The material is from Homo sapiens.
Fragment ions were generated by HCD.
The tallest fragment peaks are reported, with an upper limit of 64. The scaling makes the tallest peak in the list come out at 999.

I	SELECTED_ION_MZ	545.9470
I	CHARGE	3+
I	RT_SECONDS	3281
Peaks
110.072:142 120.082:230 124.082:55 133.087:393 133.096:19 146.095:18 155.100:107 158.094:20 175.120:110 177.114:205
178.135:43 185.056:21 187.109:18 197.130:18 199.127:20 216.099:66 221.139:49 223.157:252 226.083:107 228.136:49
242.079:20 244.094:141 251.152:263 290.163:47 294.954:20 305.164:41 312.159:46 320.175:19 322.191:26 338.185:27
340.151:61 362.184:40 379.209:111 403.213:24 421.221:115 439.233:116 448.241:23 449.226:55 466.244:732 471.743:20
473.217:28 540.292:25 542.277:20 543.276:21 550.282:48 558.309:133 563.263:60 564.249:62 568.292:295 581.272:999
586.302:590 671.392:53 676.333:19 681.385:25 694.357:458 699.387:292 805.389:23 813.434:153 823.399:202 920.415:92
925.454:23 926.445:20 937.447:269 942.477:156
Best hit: HISTFINELDSGFR, 99%
PTMs: none
Formula: C73H110N20O23
Backbone bonds with an ion: 12 of 13
Protein's organism: Homo sapiens
Measured neutral mass: 1634.819 Da
Peak annotations:
- imm H, 110.072
- imm F, 120.082
- y1-NH3+, 158.094
- y1+, 175.120
- int. NE-CO, 216.099
- a2+, 223.157
- int. NE-H2O, 226.083
- int. IN, 228.136
- int. NE, 244.094
- b2+, 251.152
- y2-NH3+, 305.164
- b3-H2O+, 320.175
- y2+, 322.191
- b3+, 338.185
- y3-NH3+, 362.184
- y3+, 379.209
- b4-H2O+, 421.221
- b4+, 439.233
- y4+, 466.244
- b8++, 471.743
- a5+, 558.309
- y5-H2O+, 563.263
- y5-NH3+, 564.249
- b5-H2O+, 568.292
- y5+, 581.272
- b5+, 586.302
- a6+, 671.392
- y6+, 694.357
- b6+, 699.387
- y7-H2O+, 805.389
- b7+, 813.434
- y7+, 823.399
- y8-NH3+, 920.415
- b8-NH3+, 925.454
- y8+, 937.447
- b8+, 942.477